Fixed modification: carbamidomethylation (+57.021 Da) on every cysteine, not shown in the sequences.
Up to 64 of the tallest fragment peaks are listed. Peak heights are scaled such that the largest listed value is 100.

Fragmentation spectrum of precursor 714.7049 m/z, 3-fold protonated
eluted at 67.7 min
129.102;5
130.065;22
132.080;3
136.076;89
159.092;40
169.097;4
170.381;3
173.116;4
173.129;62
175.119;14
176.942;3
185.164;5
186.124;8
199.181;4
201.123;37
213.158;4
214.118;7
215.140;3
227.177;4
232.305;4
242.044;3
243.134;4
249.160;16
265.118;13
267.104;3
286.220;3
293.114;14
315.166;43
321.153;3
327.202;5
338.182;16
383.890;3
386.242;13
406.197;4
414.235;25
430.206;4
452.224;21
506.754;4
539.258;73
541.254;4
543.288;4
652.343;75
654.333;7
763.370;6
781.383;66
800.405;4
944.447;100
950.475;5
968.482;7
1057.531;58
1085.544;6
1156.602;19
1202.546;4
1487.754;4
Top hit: SLNVLEGSWVLYELSNYR
Probability correct: 0.99
Runners-up: n/a
Mods: none
Elemental formula: C98H148N24O30
Calculated monoisotopic mass: 2141.0793 Da
Mass error: +6.3 ppm
Intensity explained: 87%
Backbone bonds with an ion: 12 of 17
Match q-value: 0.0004
Measured neutral mass: 2141.093 Da
Specificity: one end was not made by the enzyme
Order not shown by the fragments: S1-L2, L5-W9
Explained peaks:
944.447  y(7)
136.076  Imm-Y
652.343  y(5)
539.258  y(4)
781.383  y(6)
173.129  a(2)
1057.531  y(8)
315.166  b(3)
159.092  Imm-W
201.123  b(2)
414.235  b(4)
452.224  y(3)
1156.602  y(9)
338.182  y(2)
293.114  int(YE)
175.119  y(1)
265.118  int(YE-CO)
386.242  a(4)
186.124  int(NV-CO)
968.482  b(9)-H2O
214.118  int(NV)
763.370  y(6)-H2O
185.164  int(VL-CO)
327.202  int(LNV)
430.206  int(GSWV)
243.134  int(LE)
406.197  int(LYE)
213.158  int(VL)
321.153  y(2)-NH3
215.140  int(LE-CO)

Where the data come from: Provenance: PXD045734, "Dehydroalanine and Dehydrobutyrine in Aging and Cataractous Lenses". This one is from Homo sapiens. Conditions of this sample: material: lens fiber cells; extract: urea-insoluble fraction; lens region: outer nucleus. Proteolysis: trypsin. Spectra were acquired by HCD fragmentation; the instrument was Q Exactive.